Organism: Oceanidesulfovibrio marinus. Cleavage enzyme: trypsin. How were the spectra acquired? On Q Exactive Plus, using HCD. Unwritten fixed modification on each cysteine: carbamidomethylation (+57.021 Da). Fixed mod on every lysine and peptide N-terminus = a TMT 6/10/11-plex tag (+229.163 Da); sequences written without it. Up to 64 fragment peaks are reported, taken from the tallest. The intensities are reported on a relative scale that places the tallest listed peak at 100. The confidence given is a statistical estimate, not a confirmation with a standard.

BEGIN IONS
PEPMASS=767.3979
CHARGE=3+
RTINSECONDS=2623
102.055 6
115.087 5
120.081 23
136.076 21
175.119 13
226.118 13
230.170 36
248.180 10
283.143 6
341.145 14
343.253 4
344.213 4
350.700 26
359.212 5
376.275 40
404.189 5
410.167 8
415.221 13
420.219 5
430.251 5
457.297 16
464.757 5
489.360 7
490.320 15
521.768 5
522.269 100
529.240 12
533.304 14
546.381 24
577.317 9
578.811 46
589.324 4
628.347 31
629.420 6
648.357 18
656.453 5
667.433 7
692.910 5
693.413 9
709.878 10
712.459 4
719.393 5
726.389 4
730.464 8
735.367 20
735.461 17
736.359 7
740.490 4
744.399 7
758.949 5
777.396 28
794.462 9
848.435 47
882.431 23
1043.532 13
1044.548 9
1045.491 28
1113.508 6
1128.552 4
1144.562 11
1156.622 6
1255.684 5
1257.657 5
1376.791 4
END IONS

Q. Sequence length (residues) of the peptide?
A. 19 amino acid residues.

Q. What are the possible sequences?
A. RAGADEVDIVYFSDLTSGR
P(correct): 0.99

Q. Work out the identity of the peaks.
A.
mz,ion
522.269,b8^2+
578.811,b9^2+
230.170,intact tag
628.347,b10^2+
1045.491,y9
350.700,b5^2+
882.431,y8
120.081,Imm-F
136.076,Imm-Y
735.367,y7
533.304,y5
415.221,b6^2+
175.119,y1
1043.532,b8
1144.562,y10
709.878,b11^2+
1156.622,b9
102.055,Imm-E
420.219,y4
1255.684,b10
464.757,b7^2+
1257.657,y11

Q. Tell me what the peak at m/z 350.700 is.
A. The peak at m/z 350.700 is assigned to b5^2+, which represents the first 5 residues (RAGAD), charge 2+.

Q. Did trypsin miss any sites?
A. 1, on the C-terminal side of R1.